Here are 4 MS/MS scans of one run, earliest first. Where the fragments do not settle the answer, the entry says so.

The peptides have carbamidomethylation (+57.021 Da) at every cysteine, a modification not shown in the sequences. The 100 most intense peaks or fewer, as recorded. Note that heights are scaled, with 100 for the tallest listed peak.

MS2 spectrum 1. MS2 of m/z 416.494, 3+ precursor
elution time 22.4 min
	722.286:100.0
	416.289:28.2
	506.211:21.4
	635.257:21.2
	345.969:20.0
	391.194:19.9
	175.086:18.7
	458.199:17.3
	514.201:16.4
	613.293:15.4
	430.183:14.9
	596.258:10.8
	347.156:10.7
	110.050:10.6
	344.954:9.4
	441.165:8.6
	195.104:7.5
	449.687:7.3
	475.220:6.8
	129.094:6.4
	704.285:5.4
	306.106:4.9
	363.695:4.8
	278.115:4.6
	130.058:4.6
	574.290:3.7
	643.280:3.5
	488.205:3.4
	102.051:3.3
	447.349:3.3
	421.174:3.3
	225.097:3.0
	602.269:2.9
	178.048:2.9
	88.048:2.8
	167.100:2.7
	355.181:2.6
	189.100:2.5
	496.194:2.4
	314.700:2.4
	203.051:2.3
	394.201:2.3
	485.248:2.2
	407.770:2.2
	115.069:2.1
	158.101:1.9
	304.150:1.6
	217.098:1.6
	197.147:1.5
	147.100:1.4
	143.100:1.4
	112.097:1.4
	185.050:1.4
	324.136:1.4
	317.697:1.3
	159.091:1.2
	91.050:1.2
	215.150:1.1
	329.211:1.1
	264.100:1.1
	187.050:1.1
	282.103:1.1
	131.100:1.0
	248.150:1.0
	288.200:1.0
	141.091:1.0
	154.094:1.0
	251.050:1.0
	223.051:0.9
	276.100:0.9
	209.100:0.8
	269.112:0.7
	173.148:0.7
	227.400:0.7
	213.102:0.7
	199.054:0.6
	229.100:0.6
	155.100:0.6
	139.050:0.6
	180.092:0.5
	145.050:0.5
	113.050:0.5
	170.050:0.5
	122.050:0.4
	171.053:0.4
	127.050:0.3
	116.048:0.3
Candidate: DSEGHSEDSER
Assignment confidence: 0.95
Calculated mass: 1246.4698 Da; Precursor neutral mass: 1246.460 Da
Fragment matches: y3 391.194, y4 506.211, y5 635.257, y6 722.286, y7^2+ 430.183, y4-H2O 488.205, y6-H2O 704.285, y7-H2O^2+ 421.174, y8-H2O^2+ 449.687, y9-H2O^2+ 514.201, internal HS 225.097

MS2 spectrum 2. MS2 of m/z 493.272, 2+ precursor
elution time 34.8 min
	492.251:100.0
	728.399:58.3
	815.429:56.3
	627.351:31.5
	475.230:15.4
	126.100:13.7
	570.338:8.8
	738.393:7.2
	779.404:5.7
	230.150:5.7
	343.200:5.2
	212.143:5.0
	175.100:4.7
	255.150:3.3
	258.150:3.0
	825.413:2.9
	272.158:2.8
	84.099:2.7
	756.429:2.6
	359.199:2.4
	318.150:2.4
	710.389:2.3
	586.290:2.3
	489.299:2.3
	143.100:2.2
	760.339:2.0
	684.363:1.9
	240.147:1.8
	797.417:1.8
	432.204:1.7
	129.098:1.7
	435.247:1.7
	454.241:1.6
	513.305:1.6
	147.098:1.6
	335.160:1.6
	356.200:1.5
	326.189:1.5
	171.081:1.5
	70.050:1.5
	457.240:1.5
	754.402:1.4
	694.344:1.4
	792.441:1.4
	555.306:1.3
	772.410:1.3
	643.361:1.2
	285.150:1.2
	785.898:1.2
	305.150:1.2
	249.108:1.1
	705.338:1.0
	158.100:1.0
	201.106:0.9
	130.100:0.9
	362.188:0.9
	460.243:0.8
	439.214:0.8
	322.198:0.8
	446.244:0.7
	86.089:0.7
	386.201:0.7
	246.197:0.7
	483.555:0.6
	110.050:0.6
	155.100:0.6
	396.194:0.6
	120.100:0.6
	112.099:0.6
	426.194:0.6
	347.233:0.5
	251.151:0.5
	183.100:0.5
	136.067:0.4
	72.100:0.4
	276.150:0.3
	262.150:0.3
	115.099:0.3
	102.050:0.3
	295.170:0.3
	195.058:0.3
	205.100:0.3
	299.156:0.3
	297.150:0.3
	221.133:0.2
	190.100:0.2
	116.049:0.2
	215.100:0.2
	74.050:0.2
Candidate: GSIQIQPSR
Assignment confidence: 0.40
Precursor neutral mass: 984.529 Da
Fragment matches: y2 262.150, y3 359.199, y6 728.399, b3 258.150, b4 386.201, b6 627.351, y6-H2O 710.389, y6-NH3^2+ 356.200, a3 230.150

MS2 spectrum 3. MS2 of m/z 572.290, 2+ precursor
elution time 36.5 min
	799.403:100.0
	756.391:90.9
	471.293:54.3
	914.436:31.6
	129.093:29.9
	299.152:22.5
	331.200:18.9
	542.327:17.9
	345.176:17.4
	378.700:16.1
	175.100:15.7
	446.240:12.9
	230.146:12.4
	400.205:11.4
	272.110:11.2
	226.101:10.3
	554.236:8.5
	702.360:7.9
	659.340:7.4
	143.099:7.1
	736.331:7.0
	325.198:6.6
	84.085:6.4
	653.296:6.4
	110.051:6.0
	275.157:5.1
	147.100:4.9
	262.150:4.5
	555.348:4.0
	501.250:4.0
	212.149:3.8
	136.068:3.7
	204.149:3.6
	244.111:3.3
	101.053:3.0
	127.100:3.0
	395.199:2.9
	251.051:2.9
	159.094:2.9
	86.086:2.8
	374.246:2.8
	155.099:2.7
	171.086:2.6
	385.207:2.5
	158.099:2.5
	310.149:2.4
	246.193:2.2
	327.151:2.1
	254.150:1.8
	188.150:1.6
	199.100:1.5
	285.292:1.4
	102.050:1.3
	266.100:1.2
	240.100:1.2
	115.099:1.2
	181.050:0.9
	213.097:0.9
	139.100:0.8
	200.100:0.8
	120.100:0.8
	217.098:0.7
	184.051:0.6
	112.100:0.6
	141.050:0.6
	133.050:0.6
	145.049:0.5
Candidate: TKDPCAPQVK
Assignment confidence: 0.99
Calculated mass: 1142.5754 Da; Precursor neutral mass: 1142.565 Da
Fragment matches: y3 374.246, y4 471.293, y5 542.327, y6 702.360, y7 799.403, y7^2+ 400.205, y8 914.436, b2 230.146, b3 345.176, internal PCAPQ 554.236

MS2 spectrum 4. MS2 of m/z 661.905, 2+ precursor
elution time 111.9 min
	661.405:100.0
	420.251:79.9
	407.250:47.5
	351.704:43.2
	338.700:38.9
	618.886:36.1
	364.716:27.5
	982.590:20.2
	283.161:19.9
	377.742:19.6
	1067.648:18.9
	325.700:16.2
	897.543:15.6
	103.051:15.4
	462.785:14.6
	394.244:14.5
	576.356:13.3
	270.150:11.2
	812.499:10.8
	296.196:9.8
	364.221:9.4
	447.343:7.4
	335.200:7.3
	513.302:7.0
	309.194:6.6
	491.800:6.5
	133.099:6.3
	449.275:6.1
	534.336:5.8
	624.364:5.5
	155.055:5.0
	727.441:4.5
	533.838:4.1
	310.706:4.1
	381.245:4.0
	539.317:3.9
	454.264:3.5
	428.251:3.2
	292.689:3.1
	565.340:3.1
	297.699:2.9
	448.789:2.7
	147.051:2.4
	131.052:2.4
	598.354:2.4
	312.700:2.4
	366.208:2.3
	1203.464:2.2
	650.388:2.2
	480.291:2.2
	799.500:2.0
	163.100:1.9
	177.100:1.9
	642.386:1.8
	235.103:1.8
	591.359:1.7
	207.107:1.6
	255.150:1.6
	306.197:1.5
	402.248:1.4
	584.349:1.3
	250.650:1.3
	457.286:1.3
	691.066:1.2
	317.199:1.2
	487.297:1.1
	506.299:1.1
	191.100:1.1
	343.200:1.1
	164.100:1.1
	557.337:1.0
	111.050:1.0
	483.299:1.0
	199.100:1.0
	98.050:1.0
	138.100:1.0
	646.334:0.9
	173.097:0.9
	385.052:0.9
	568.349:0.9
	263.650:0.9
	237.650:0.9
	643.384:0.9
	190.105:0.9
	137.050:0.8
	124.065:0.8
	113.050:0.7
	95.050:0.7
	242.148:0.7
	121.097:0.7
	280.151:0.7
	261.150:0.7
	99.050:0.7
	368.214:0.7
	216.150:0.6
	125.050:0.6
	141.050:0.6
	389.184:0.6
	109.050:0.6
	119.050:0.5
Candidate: none found
Precursor neutral mass: 1321.795 Da

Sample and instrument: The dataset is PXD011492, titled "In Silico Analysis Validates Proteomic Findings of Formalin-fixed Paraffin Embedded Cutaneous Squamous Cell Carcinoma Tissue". The sample derives from Homo sapiens. Laser-capture microdissected FFPE tissue was extracted in RapiGest/TEAB with heat, reduced with TCEP, alkylated with iodoacetamide, digested with trypsin and desalted on Oasis HLB. Label-free LC-MS/MS was run on an LTQ Orbitrap. Sample conditions: material: skin tissue, formalin-fixed paraffin-embedded, laser-capture microdissected; clinical group: normal skin. Protease for the digest: trypsin. Data acquired on LTQ Orbitrap.